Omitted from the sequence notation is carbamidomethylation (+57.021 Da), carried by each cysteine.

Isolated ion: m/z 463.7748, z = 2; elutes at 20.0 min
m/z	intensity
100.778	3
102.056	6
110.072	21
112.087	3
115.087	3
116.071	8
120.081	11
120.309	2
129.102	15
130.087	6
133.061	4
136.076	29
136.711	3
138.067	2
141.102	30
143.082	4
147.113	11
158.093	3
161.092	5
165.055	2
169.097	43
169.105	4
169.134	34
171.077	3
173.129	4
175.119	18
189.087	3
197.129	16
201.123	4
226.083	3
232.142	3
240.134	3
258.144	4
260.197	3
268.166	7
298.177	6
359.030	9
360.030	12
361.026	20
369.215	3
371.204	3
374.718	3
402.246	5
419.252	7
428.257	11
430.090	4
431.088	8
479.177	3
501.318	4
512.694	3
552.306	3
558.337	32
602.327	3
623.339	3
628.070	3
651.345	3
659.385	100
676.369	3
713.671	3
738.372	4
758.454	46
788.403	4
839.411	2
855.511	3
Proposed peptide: APVTGVQVR
ID confidence: almost certain
Chemical formula: C40H71N13O12
Monoisotopic mass: 925.5345 Da
Error: +0.6 ppm
Intensity explained: 61%
Precursor neutral mass: 925.535 Da
Residues whose order the peaks leave open: Q7-V8
Annotated peaks: 175.119 is y1, 402.246 is y3, 501.318 is y4, 558.337 is y5, 659.385 is y6, 758.454 is y7, 855.511 is y8, 428.257 is y8++, 169.097 is b2, 268.166 is b3, 369.215 is b4, 158.093 is y1-NH3, 419.252 is y8-H2O++, 141.102 is a2, 169.134 is PV-CO internal, 173.129 is VT-CO internal, 197.129 is PV internal, 201.123 is VT internal, 240.134 is VTG-H2O internal, 258.144 is VTG internal, 298.177 is PVT internal, 112.087 is R-NH3 immonium
Likely also present: STDAYELK [z=2] - 147.113 is y1, 189.087 is b2, 260.197 is y2, 552.306 is y4, 623.339 is y5, 738.372 is y6, 839.411 is y7

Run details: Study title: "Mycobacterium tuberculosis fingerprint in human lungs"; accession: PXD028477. The study covers Homo sapiens and Mycobacterium tuberculosis H37Rv. EBC lyophilised; 35 µg protein in 5% SDS, TCEP/chloroacetamide, S-Trap trypsin digestion; nanoLC C18 50 cm, 60 min gradient, Q Exactive HF-X DDA top12 HCD; Mascot search against human and M. tuberculosis H37Rv. Sample conditions: material: exhaled breath condensate; extract: total protein, trypsin digest. The proteins underwent trypsin digestion. Which instrument? Q Exactive HF-X.